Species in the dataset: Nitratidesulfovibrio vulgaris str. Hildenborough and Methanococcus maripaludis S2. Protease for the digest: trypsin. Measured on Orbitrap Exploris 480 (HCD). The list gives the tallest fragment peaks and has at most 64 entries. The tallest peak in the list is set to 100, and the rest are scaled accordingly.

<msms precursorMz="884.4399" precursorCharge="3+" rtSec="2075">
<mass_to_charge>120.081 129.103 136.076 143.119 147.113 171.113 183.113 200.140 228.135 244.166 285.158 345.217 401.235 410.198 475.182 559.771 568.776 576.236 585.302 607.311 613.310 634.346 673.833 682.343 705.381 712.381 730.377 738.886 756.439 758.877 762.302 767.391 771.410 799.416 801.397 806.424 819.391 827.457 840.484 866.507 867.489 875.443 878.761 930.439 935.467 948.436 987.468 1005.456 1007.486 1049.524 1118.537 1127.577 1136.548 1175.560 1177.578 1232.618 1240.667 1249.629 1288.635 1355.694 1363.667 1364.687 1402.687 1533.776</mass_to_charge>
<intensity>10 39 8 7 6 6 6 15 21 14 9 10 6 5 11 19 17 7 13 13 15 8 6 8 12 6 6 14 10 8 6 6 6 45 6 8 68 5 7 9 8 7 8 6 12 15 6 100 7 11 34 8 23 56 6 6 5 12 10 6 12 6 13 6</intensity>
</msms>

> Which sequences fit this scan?
1) KIFNMATENSINLGIGEPDFDTPK, probability 99%

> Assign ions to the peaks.
147.113 (y1) | 244.166 (y2) | 345.217 (y3) | 607.311 (y5) | 819.391 (y7) | 410.198 (y7^2) | 948.436 (y8) | 1005.456 (y9) | 1118.537 (y10) | 559.771 (y10^2) | 1175.560 (y11) | 1288.635 (y12) | 1402.687 (y13) | 634.346 (b5) | 705.381 (b6) | 806.424 (b7) | 935.467 (b8) | 1049.524 (b9) | 1136.548 (b10) | 568.776 (b10^2) | 1249.629 (b11) | 1363.667 (b12) | 682.343 (b12^2) | 738.886 (b13^2) | 1533.776 (b14) | 767.391 (b14^2) | 129.103 (y1-18) | 673.833 (b12-17^2) | 730.377 (b13-17^2) | 758.877 (b14-17^2) | 878.761 (precursor-17^3) | 143.119 (int. LG-28) | 171.113 (int. LG) | 200.140 (int. IN-28) | 228.135 (int. IN) | 285.158 (int. NLG) | 475.182 (int. PDFD) | 576.236 (int. PDFDT) | 120.081 (imm F)

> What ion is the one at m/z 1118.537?
The ion y10 accounts for m/z 1118.537: the last 10 residues (IGEPDFDTPK), charge 1+.

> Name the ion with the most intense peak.
Peak m/z 1005.456 -> y9: the last 9 residues (GEPDFDTPK), charge 1+.

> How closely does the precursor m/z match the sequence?
Calculated m/z 884.4389 implies an error of +1.1 ppm.

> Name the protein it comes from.
Aminotransferase (MMP1072, Q6LYB9, Methanococcus maripaludis), residues 16 to 39.